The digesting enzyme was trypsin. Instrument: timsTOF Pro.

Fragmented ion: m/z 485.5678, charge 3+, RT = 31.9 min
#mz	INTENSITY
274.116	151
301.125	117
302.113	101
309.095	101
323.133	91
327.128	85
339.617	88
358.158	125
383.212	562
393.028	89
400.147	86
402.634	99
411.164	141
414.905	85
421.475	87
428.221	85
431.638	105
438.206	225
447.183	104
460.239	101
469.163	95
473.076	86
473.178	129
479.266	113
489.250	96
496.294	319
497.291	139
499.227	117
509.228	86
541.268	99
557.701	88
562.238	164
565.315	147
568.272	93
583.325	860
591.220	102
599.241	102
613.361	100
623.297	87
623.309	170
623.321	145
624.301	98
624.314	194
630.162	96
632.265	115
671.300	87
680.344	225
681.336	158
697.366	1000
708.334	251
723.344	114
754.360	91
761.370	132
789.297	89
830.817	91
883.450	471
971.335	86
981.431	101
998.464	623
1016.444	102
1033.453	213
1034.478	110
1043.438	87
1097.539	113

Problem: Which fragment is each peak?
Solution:
383.212	y(3)+ +AHR
496.294	y(4)+ +I
583.325	y(5)+ +S
697.366	y(6)+ +N
883.450	y(7)+ +W
998.464	y(8)+ +D
1097.539	y(9)+ +V
671.300	y(11)++ +ED
358.158	b(3)+ +LED
479.266	y(4)-NH3+
565.315	y(5)-H2O+
680.344	y(6)-NH3+
274.116	internal-DW-CO
301.125	internal-WN
302.113	internal-DW

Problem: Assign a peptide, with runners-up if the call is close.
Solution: LEDVDWNSIAHR (99%)

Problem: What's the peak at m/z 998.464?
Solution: The identity of the m/z 998.464 peak is y(8)+: the last 8 residues (DWNSIAHR), charge 1+.

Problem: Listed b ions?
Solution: b3.

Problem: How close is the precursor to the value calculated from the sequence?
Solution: Taking 485.5723 as the calculated m/z, the error equals -9.2 ppm.